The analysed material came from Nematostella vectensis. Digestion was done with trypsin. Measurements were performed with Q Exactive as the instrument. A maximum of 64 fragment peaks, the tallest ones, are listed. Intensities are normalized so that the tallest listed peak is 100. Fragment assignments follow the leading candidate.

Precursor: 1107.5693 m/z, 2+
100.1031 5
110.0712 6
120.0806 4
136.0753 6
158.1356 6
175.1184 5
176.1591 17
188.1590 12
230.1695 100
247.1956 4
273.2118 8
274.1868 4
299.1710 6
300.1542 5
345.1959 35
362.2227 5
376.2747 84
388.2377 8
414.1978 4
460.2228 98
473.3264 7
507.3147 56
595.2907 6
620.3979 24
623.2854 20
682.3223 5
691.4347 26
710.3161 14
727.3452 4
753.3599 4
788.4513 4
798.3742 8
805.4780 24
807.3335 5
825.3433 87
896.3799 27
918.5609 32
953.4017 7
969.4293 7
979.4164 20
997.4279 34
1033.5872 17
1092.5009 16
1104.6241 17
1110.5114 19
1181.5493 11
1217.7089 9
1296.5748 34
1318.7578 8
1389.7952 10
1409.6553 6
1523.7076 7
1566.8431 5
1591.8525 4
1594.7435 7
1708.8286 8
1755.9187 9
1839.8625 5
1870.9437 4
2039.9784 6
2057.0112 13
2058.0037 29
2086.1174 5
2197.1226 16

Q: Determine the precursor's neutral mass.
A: Computed: 2213.124 Da. Method: (m/z − 1.00728) × 2.

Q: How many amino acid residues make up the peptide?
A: Residues: 16.

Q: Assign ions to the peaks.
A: tag ion at 230.1695 | b2 at 460.2228 | b5 at 825.3433 | y1 at 376.2747 | y2 at 507.3147 | b1 at 345.1959 | b10 at 1296.5748 | b7 at 997.4279 | y6 at 918.5609 | b6 at 896.3799 | y4 at 691.4347 | y3 at 620.3979 | y5 at 805.4780 | b7-H2O at 979.4164 | b3 at 623.2854 | b8 at 1110.5114 | y8 at 1104.6241 | y7 at 1033.5872 | b8-H2O at 1092.5009 | b4 at 710.3161 | b9 at 1181.5493 | y11 at 1389.7952 | y9 at 1217.7089 | y10 at 1318.7578 | b12 at 1523.7076 | b13 at 1594.7435 | a7 at 969.4293 | internal INA at 299.1710 | a3 at 595.2907 | imm Y at 136.0753 | b11 at 1409.6553 | a4 at 682.3223 | internal LAD at 300.1542 | b5-H2O at 807.3335 | y13 at 1591.8525 | y5-NH3 at 788.4513 | internal ADIN at 414.1978

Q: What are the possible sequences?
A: (tmt)-DDYSDATLADINALMK(tmt)
Est. probability: 99%